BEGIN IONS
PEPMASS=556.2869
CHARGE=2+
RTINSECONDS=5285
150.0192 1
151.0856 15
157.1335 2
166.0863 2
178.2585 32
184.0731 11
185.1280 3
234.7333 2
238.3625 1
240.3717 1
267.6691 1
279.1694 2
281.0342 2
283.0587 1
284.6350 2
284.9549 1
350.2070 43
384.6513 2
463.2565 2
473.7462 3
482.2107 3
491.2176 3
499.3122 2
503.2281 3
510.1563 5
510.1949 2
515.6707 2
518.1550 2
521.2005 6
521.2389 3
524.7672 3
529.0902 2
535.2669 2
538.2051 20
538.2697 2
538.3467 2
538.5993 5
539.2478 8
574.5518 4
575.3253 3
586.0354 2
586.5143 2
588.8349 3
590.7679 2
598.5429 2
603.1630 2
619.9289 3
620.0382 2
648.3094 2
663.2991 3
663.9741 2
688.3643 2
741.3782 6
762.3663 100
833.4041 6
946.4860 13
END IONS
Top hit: YEEQLVALF
Certainty: confident, 98%
Monoisotopic mass: 1110.5597 Da
Matched intensity: 48%
Bonds covered: 4 of 8
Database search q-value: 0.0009
Taxon: Homo sapiens
Order not shown by the fragments: Y1-L5
Interpreted peaks: 166.0863 is y1; 279.1694 is y2; 350.2070 is y3; 663.2991 is b5; 762.3663 is b6; 833.4041 is b7; 946.4860 is b8; 157.1335 is AL-CO internal; 185.1280 is AL internal

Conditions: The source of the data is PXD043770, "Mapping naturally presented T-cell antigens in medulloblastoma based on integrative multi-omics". The biological material was derived from Homo sapiens. Enzyme: none (no digestion step). Peptides were fragmented with CID and the spectra were recorded on Orbitrap Fusion Lumos.